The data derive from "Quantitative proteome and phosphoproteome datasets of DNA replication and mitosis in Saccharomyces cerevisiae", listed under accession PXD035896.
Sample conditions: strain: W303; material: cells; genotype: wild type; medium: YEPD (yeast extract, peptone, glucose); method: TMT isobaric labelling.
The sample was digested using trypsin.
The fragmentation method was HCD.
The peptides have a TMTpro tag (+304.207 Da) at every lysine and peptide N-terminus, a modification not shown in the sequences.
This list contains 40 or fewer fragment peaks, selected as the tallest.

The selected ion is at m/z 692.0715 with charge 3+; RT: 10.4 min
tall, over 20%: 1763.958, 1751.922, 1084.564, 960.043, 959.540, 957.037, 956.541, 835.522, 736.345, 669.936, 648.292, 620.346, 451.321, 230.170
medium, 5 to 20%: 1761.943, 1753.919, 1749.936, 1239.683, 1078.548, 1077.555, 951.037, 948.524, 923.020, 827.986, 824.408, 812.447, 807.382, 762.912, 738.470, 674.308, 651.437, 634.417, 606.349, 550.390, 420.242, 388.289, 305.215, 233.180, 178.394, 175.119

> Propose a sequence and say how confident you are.
DSNDAKPSTVK, probability 99%

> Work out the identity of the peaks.
305.215 [intact tag]; 420.242 [b(1)]; 451.321 [y(1)]; 550.390 [y(2)]; 620.346 [b(6)^2]; 634.417 [y(6)^2]; 651.437 [y(3)]; 669.936 [y(7)^2]; 736.345 [b(4)]; 738.470 [y(4)]; 762.912 [b(9)^2]; 807.382 [b(5)]; 812.447 [b(10)^2]; 827.986 [y(10)^2]; 835.522 [y(5)]; 1239.683 [b(6)]

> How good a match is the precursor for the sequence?
The calculated m/z is 692.0702, so the error is +1.9 ppm.